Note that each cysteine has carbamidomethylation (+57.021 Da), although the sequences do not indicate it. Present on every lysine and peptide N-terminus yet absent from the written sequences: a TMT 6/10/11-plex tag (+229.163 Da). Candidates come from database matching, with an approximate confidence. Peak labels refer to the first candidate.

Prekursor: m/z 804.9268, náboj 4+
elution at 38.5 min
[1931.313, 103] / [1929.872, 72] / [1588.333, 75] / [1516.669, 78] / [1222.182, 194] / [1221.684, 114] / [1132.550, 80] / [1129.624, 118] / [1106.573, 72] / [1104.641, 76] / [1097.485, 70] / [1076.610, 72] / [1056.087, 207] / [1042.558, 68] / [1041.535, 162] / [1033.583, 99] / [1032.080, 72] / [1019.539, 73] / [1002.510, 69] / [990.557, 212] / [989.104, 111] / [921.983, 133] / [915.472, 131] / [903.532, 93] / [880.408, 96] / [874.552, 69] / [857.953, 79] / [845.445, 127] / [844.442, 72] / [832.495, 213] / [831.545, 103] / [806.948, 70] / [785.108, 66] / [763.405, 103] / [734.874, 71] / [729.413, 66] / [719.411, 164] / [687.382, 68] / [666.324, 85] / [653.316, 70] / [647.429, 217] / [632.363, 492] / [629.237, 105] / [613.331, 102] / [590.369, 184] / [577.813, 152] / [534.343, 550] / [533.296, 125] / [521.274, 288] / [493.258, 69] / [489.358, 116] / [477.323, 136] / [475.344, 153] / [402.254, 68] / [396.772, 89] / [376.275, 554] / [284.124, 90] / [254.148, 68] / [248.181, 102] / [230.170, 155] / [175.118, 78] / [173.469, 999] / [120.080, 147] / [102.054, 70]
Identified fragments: y1 +K (376.275); y2 +V (475.344); y3 +D (590.369); y4 +E (719.411); y5 +L (832.495); y6 +A (903.532); y7 +S (990.557); b2 +TA (402.254); b3 +M (533.296); b4 +V (632.363); b5 +P (729.413); b6 +D (844.442); b7 +A (915.472); b8 +S (1002.510); internal-PDA (284.124); internal-PDASEE (629.237); imm(E) (102.054); tag ion (230.170)
Sequence: TAMVPDASEEAVDVAEVGLLSALEDVK, secure
Precursor mass error: -3.3 ppm
Bond coverage: 14 of 26
Organism: Chaetomium thermophilum

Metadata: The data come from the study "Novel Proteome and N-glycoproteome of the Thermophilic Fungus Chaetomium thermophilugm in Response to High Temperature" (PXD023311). The sample was taken from Thermochaetoides thermophila. Recorded for this sample: strain: CGMCC 3.17990; material: mycelium; medium: CCM medium; time: 3 days growth; temperature: 30, 50 and 55 °C mixed in one TMT set; fraction: 8. Proteolysis: trypsin. Mass spectrometer Q Exactive Plus, fragmentation HCD.